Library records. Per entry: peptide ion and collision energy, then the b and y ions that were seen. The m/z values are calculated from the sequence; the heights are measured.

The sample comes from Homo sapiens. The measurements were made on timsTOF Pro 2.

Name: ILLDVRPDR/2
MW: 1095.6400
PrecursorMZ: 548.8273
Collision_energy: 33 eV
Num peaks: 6
227.175 62 b2
387.199 100 y3
455.286 33 b4
757.395 42 y6
870.479 89 y7
922.536 65 b8

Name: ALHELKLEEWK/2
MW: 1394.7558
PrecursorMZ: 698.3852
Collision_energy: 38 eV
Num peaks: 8
322.187 82 b3
333.192 90 y2
564.314 100 b5
692.409 66 b6
704.361 82 y5
832.456 30 y6
1063.578 71 b9
1074.583 14 y8

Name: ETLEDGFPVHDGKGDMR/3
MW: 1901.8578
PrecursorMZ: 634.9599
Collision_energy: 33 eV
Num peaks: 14
231.098 83 b2
306.159 54 y2
458.209 83 y8++
473.224 70 b4
556.269 76 y10++
629.803 70 y11++
658.314 47 y12++
663.324 100 y6
715.828 84 y13++
780.349 97 y14++
836.891 53 y15++
889.394 58 b8
915.410 9 y8
1014.479 15 y9

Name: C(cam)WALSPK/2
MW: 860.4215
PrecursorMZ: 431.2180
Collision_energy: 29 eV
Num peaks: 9
244.166 56 y2
331.198 48 y3
347.117 49 b2
418.154 44 b3
444.282 60 y4
515.319 100 y5
531.238 41 b4
618.270 38 b5
701.398 32 y6

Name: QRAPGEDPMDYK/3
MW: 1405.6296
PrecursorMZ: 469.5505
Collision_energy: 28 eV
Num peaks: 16
310.176 45 y2
327.152 93 y5++
356.204 57 b3
377.678 67 b7++
425.203 43 y3
426.204 35 b8++
510.278 22 b5
526.224 83 y9++
556.244 50 y4
639.321 68 b6
639.793 78 y11++
653.296 77 y5
754.348 58 b7
768.323 100 y6
897.366 86 y7
954.387 10 y8

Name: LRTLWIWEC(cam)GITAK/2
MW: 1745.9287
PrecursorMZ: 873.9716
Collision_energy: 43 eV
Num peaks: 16
319.198 55 y3
484.324 57 b4
489.303 40 y5
649.334 52 y6
670.404 16 b5
778.376 45 y7
783.488 16 b6
964.456 100 y8
969.567 48 b7
1077.540 6 y9
1098.609 15 b8
1263.619 46 y10
1315.662 36 b10
1376.703 41 y11
1428.746 39 b11
1529.793 36 b12